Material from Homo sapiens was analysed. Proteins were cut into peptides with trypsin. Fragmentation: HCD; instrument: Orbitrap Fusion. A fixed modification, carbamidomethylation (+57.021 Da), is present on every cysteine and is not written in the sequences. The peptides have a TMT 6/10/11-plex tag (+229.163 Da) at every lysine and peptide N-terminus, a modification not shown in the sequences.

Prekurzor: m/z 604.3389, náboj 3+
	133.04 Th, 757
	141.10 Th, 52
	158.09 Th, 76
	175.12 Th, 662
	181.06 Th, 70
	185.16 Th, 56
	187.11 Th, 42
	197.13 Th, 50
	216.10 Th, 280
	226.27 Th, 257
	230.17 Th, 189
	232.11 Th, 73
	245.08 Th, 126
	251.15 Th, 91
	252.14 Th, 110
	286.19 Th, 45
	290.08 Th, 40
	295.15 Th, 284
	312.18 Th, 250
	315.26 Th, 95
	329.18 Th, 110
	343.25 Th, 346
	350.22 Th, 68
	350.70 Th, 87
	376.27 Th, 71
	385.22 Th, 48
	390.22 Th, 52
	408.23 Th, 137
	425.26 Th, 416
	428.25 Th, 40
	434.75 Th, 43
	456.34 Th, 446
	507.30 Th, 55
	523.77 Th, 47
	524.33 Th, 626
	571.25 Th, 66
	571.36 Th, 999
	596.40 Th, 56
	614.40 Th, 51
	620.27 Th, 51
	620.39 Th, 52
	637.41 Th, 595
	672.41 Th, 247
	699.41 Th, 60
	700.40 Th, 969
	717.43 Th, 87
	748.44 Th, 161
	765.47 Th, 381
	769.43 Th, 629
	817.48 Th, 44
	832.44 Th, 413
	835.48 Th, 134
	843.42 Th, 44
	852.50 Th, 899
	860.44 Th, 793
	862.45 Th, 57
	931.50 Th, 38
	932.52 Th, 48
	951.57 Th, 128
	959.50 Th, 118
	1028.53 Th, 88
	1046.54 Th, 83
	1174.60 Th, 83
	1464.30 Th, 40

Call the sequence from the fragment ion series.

The precursor has m/z 604.3389 and charge 3+, which gives a neutral mass of 1809.995 Da.

Starting from water plus a proton (19.018), the y series reads from the C-terminus:
y1 175.12: +156.10 = R
y2 312.18: +137.06 = H
y3 425.26: +113.08 = L/I
y4 524.33: +99.07 = V
y5 637.41: +113.08 = L/I
y6 765.47: +128.06 = Q
y7 852.50: +87.03 = S
y8 951.57: +99.07 = V
Subtract the last y ion from the whole peptide (MH+): 859.43 = residues not identified by this step

b series from the N-terminal end, starting value H+ (1.007):
b1 343.25: +342.24 = L/I with the terminal +229.16
b2 456.34: +113.09 = L/I
b3 571.36: +115.02 = D
b4 700.40: +129.04 = E
b5 860.44: +160.04 = C(+57.02)
b6 959.50: +99.06 = V
b7 1046.54: +87.04 = S
b8 1174.60: +128.06 = Q

The matched peptide reads LIDECVSQIVLHR and has a calculated mass of 1809.997 Da. These steps cannot tell L from I.

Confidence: 0.99
Matched peaks: y1 +R = 175.12, y2 +H = 312.18, y3 +L = 425.26, y4 +V = 524.33, y5 +I = 637.41, y6 +Q = 765.47, y7 +S = 852.50, y8 +V = 951.57, b1 +L = 343.25, b2 +I = 456.34, b3 +D = 571.36, b4 +E = 700.40, b5 +C = 860.44, b6 +V = 959.50, b7 +S = 1046.54, b8 +Q = 1174.60, y1-NH3 = 158.09, y2-NH3 = 295.15, y3-NH3 = 408.23, y4-NH3 = 507.30, y5-NH3 = 620.39, y6-NH3 = 748.44, y7-NH3 = 835.48, b7-H2O = 1028.53, a1 = 315.26, a4 = 672.41, a5 = 832.44, a6 = 931.50, int. VS = 187.11, int. SQ = 216.10, int. DE = 245.08, int. LH = 251.15, int. EC = 290.08, int. SQI = 329.18, int. VLH = 350.22, int. VSQI = 428.25, imm. C(cam) = 133.04, tag ion = 230.17